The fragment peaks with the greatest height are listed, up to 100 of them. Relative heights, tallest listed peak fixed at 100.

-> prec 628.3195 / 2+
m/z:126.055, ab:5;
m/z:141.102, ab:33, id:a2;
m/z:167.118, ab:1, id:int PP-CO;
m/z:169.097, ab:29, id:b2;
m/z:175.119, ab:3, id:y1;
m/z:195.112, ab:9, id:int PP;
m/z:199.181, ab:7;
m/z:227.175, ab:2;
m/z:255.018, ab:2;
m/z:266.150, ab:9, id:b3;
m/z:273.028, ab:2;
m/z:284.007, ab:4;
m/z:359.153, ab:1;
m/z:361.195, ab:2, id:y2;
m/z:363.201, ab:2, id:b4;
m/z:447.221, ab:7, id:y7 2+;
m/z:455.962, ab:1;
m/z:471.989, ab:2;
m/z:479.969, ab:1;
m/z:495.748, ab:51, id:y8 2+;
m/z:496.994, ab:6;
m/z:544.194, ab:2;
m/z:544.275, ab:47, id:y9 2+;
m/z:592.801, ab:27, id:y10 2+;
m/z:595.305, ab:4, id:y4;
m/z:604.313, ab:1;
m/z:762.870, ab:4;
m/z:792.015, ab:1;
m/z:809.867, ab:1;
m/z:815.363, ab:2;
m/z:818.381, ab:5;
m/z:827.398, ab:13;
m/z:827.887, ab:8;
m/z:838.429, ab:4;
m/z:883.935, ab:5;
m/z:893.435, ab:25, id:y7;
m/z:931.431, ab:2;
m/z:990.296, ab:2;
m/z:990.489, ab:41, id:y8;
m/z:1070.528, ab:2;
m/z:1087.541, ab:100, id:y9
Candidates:
1) APPPPSNPHWR [very strong]
Molecular formula: C58H82N18O14; Precursor error: -1.1 ppm; Explained intensity: 82%; Organism: Homo sapiens; Measured neutral mass: 1254.624 Da

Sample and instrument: The analysed material came from Homo sapiens. Proteins were subjected to digestion with trypsin. The method of fragmentation was HCD.